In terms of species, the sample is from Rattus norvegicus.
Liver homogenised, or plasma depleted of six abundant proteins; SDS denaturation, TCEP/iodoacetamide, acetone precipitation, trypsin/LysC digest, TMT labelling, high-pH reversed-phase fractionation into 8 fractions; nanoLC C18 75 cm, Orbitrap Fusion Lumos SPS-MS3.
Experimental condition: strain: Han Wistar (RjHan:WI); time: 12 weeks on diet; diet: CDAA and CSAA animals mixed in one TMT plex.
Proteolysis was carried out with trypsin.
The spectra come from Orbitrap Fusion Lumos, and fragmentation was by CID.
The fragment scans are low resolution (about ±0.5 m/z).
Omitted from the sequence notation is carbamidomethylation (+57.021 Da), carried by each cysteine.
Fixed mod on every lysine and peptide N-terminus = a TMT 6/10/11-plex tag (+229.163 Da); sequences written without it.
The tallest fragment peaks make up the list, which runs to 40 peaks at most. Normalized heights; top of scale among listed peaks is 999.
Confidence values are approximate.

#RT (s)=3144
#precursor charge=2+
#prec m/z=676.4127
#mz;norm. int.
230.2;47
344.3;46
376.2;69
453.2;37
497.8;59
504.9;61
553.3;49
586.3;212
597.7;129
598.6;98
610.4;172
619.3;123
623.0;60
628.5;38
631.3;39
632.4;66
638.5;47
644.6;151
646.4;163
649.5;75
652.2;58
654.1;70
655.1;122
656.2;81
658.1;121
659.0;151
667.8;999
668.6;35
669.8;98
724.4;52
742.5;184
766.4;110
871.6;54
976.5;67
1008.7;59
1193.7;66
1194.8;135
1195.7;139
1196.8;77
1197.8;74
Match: NHERPIK
Match confidence: 0.98
Formula: C54[13C]8H104N16[15N]2O15 | Calculated mass: 1350.8138 Da | Bond coverage: 5 of 6 | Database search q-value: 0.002 | Residues the ladder does not order: P5-I6
Fragment annotation:
y1	376.2
y3	586.3
y4	742.5
y5	871.6
y6	1008.7
y6²⁺	504.9
b1	344.3
b3	610.4
b4	766.4
b6	976.5
y4-H2O	724.4
a2	453.2
precursor-H2O²⁺	667.8